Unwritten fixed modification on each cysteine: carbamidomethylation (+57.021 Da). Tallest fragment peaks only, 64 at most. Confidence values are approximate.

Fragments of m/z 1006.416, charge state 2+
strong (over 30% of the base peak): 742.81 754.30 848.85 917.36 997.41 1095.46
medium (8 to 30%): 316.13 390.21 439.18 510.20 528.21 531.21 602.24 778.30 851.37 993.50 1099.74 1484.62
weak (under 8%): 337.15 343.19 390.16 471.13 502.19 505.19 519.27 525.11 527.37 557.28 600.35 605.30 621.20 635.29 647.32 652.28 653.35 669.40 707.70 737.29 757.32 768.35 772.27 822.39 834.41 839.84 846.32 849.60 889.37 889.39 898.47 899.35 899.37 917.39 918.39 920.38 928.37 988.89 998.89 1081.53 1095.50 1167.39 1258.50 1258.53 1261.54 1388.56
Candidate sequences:
#1 [+26.0157]-MGTPDPEYPDDYSQGGTR	30%
Precursor neutral mass: 2010.817 Da
Fragment matches: y4 = 390.21, y6 = 605.30, y7 = 768.35, y10 = 1095.46, y11 = 1258.53, y13 = 1484.62, y13++ = 742.81, y15++ = 848.85, y16++ = 899.37, b3 = 316.13, b5 = 528.21, b7 = 754.30, b8 = 917.36, y15-H2O++ = 839.84, b5-H2O = 510.20, b8-H2O = 899.35, a8 = 889.37, prec-H2O++ = 997.41, internal PEY = 390.16, internal PDPE = 439.18, internal DPEY = 505.19, internal PDPEY = 602.24

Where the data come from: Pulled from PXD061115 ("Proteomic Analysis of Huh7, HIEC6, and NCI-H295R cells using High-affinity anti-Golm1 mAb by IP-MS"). Sampled organism(s): Homo sapiens. Cell lysates immunoprecipitated with anti-Golm1 mAb or IgG on beads, eluted, digested for proteomics; LC-MS/MS on Bruker timsTOF. Recorded for this sample: strain: HIEC-6; treatment: anti-Golm1 (GP73) antibody pull-down; extract: immunoprecipitation. The proteins underwent trypsin digestion. Instrument: Bruker Daltonics timsTOF series.